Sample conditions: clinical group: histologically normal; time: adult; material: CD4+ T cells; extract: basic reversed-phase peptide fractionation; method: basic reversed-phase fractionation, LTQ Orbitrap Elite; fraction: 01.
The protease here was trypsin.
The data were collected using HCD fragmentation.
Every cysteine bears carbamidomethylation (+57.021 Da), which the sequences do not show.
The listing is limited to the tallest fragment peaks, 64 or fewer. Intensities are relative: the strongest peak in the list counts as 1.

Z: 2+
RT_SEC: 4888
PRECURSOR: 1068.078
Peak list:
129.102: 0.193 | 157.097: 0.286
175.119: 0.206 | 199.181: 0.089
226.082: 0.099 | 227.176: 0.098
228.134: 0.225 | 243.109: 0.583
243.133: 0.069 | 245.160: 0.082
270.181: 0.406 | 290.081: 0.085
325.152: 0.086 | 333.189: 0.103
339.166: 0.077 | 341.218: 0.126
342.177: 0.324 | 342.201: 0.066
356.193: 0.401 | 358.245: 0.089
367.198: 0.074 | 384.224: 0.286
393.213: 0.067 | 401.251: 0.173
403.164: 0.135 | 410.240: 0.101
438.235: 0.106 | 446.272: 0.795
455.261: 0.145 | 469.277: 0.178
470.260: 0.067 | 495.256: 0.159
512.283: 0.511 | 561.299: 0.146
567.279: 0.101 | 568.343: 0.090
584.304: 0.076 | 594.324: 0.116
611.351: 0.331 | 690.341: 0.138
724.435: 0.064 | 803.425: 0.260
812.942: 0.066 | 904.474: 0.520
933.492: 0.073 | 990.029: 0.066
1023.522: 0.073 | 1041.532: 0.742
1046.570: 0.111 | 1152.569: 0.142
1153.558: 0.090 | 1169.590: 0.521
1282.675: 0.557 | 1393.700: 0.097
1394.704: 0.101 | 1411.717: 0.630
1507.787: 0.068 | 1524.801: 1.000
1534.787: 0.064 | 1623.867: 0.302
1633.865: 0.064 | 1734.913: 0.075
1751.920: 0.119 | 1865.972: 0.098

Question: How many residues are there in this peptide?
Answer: Number of residues: 18.

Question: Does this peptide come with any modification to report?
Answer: Yes, list carbamylation on the N-terminus.

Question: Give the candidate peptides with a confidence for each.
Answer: (+43.01)-LINQVLELQHTLEDLSAR [0.99]

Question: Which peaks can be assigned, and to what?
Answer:
* 175.119 = y1
* 333.189 = y3
* 446.272 = y4
* 561.299 = y5
* 690.341 = y6
* 803.425 = y7
* 904.474 = y8
* 1041.532 = y9
* 1169.590 = y10
* 1282.675 = y11
* 1411.717 = y12
* 1524.801 = y13
* 1623.867 = y14
* 1751.920 = y15
* 1865.972 = y16
* 933.492 = y16²⁺
* 990.029 = y17²⁺
* 157.097 = b1
* 270.181 = b2
* 384.224 = b3
* 512.283 = b4
* 611.351 = b5
* 724.435 = b6
* 1023.522 = y9-H2O
* 1152.569 = y10-NH3
* 1393.700 = y12-H2O
* 1507.787 = y13-NH3
* 1734.913 = y15-NH3
* 367.198 = b3-NH3
* 495.256 = b4-NH3
* 594.324 = b5-NH3
* 129.102 = a1
* 228.134 = int IN
* 243.109 = int NQ
* 243.133 = int LE
* 341.218 = int QVL
* 342.177 = int NQV
* 342.201 = int VLE
* 356.193 = int INQ
* 455.261 = int INQV
* 470.260 = int QVLE
* 1394.704 = y12-H2O iso1

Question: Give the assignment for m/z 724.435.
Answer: The identity of the m/z 724.435 peak is b6: the first 6 residues (LINQVL), charge 1+.

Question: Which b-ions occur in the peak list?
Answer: b1, b2, b3, b4, b5 and b6.

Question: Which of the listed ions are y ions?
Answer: y1, y3, y4, y5, y6, y7, y8, y9, y10, y11, y12, y13, y14, y15, y16 and y17.